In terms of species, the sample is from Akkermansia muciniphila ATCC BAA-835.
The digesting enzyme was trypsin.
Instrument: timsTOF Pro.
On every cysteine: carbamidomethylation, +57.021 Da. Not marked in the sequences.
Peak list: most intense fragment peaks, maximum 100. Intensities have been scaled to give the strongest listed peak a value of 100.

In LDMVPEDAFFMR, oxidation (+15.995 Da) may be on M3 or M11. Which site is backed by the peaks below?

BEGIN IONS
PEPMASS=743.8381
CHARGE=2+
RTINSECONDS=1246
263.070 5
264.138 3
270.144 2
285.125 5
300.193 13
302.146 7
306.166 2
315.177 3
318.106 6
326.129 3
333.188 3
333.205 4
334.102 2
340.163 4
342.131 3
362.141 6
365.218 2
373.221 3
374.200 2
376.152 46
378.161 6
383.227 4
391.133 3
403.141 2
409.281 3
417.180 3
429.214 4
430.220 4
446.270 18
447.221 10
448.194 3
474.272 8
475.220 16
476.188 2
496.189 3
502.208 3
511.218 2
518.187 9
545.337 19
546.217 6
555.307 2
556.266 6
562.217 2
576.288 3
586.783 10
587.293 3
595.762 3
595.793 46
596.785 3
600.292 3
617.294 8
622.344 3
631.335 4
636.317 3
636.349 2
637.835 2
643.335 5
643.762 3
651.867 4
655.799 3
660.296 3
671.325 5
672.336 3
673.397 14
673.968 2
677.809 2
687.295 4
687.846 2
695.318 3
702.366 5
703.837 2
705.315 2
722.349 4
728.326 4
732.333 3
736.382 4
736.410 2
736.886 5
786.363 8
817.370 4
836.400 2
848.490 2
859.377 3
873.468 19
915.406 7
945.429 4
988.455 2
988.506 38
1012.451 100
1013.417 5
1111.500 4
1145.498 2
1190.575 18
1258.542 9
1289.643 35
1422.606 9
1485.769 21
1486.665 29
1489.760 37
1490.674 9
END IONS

The signal assigned to b3 at 376.152, b4 at 475.220 and y8 at 1012.451 is compatible with M3 and not with M11. M3 bears the modification, and the peptide is LDM[+15.9949]VPEDAFFMR.

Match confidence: 99%
Fragment assignments: 342.13 (internal PED), 376.15 (b3), 447.22 (a4), 475.22 (b4), 556.27 (y9 2+), 600.29 (y4), 671.33 (y5), 687.30 (y11 2+), 786.36 (y6), 915.41 (y7), 1012.45 (y8), 1111.50 (y9), 1258.54 (y10), 1486.67 (prec)